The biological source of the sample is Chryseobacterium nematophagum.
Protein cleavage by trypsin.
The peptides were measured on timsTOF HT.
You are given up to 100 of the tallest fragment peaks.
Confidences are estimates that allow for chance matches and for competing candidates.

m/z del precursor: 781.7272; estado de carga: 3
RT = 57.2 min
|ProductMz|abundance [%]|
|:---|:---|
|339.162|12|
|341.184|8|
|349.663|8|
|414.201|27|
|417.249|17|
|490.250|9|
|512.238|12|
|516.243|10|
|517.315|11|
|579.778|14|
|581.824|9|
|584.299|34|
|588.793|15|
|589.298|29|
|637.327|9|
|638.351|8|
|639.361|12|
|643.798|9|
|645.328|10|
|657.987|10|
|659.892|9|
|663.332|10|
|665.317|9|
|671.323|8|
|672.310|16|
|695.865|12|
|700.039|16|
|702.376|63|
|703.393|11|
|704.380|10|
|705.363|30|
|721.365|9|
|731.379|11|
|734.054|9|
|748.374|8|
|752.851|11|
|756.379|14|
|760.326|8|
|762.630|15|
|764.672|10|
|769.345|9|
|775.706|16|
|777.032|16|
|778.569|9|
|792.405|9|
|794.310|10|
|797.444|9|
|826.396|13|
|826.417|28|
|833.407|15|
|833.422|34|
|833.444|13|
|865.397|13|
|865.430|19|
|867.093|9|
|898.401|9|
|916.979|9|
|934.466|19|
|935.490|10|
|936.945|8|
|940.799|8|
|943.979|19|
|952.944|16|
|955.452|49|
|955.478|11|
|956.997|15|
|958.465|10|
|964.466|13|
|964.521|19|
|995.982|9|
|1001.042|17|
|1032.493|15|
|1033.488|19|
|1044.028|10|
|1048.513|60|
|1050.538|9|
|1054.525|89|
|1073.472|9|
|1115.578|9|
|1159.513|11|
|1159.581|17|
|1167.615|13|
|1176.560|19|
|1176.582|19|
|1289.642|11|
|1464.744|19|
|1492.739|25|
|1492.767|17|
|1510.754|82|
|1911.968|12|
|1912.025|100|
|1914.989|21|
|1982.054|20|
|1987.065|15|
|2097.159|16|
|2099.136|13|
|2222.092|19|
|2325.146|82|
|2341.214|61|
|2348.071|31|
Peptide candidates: {"VHVVFDEEVLQNTMGEVLER": "90%"}
Mods: none; Molecular formula: C102H163N27O34S; Calculated mass: 2342.1576 Da; Explained intensity: 34%; Taxon: Chryseobacterium nematophagum; Neutral mass: 2342.160 Da; Order not shown by the fragments: V1-E7, G15-V17, L18-R20
Fragment ions: y3 417.249, y6 702.376, y7 833.422, y8 934.466, y9 1048.513, y10 1176.560, y10^2+ 588.793, y11 1289.642, y11^2+ 645.328, b7 826.417, b8 955.452, b9 1054.525, b10 1167.615, b10^2+ 584.299, b12^2+ 705.363, b13 1510.754, y9-17^2+ 516.243, y10-18^2+ 579.778, y17-17^2+ 995.982, b13-18 1492.739